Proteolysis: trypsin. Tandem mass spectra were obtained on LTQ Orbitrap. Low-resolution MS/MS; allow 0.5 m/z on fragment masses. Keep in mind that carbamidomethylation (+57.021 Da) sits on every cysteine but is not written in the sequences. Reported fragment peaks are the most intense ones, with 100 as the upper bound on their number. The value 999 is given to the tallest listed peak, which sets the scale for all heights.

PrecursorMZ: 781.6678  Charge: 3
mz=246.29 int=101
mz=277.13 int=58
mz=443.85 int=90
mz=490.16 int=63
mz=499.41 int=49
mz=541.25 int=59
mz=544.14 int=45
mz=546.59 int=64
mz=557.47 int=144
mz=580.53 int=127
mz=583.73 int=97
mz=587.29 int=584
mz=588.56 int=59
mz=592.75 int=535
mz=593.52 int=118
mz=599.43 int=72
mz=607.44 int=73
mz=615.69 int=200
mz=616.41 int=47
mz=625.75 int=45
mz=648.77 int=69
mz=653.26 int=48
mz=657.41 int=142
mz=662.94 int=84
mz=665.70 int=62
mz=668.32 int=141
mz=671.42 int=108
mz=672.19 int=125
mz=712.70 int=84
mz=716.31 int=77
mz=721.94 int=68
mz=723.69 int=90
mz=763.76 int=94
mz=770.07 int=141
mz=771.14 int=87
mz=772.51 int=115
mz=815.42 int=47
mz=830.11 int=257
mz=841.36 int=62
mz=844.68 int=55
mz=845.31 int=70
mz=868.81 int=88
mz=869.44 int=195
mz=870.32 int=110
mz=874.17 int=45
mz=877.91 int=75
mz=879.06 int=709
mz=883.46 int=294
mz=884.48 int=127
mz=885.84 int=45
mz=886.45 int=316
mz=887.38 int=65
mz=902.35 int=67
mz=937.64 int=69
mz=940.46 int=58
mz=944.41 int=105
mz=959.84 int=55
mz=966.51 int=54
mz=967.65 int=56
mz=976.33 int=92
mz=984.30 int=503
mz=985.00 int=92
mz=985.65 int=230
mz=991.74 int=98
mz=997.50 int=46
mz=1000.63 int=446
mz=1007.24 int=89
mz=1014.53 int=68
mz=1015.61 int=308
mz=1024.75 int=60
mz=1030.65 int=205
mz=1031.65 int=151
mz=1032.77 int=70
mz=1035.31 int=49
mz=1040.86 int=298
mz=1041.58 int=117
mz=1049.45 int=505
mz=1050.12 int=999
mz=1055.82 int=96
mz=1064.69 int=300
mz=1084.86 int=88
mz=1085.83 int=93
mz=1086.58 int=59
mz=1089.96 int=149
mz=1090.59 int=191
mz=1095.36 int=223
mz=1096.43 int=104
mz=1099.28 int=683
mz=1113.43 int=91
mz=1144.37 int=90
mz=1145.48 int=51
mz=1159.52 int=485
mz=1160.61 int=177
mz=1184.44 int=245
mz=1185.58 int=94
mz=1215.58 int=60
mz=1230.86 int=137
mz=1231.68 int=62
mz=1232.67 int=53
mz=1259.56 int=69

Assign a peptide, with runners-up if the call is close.
SKPLDNDIFEAEDS[Phospho]DPDEVK
Certainty: firm

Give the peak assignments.
246.29 [y2] | 490.16 [y4] | 587.29 [y5] | 869.44 [y7] | 984.30 [y8] | 1113.43 [y9] | 557.47 [y9^2] | 1184.44 [y10] | 592.75 [y10^2] | 657.41 [y11^2] | 1064.69 [y18^2] | 541.25 [b5] | 883.46 [b8] | 1030.65 [b9] | 1159.52 [b10] | 580.53 [b10^2] | 615.69 [b11^2] | 879.06 [b15^2] | 985.00 [b17^2] | 1049.45 [b18^2] | 1099.28 [b19^2] | 886.45 [y8-98] | 443.85 [y8-98^2] | 1095.36 [y9-18] | 1086.58 [y10-98] | 1215.58 [y11-98] | 671.42 [b12-18^2] | 772.51 [b14-98^2] | 830.11 [b15-98^2] | 1000.63 [b18-98^2] | 1089.96 [b19-18^2] | 870.32 [y7+i] | 884.48 [b8+i] | 887.38 [y8-98+i] | 1031.65 [b9+i] | 1096.43 [y9-18+i] | 1160.61 [b10+i] | 1185.58 [y10+i]